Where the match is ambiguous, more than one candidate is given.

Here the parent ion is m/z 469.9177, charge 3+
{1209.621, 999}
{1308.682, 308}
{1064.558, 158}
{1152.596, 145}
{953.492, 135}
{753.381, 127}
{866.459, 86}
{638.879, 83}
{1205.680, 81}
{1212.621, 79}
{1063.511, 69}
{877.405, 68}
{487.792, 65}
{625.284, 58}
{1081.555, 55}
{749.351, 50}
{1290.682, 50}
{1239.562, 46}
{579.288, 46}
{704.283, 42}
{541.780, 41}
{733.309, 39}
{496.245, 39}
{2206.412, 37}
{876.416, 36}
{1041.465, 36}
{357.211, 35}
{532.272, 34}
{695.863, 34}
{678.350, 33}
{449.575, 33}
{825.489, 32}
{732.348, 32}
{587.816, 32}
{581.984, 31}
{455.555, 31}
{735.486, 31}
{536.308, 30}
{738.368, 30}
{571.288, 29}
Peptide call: VVGAQSLKEM[+31.9898]VSK [90%]
Calculated monoisotopic mass: 1406.7439 Da
Bonds covered: 10 of 12
Protein's organism: Homo sapiens
Observed mass: 1406.731 Da
Order taken from the database: M10-V11, S12-K13
Peak annotations: 496.25 is y4 | 532.27 is y9-18^2 | 579.29 is b11-17^2 | 587.82 is b11^2 | 625.28 is y5 | 753.38 is y6 | 866.46 is y7 | 953.49 is y8 | 1081.56 is y9 | 1152.60 is y10 | 1209.62 is y11 | 1290.68 is y12-18 | 1308.68 is y12

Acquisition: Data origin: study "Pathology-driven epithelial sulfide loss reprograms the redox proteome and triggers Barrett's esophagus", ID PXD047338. Sample origin: Homo sapiens. The enzyme used for digestion was trypsin. The data come from timsTOF Pro 2.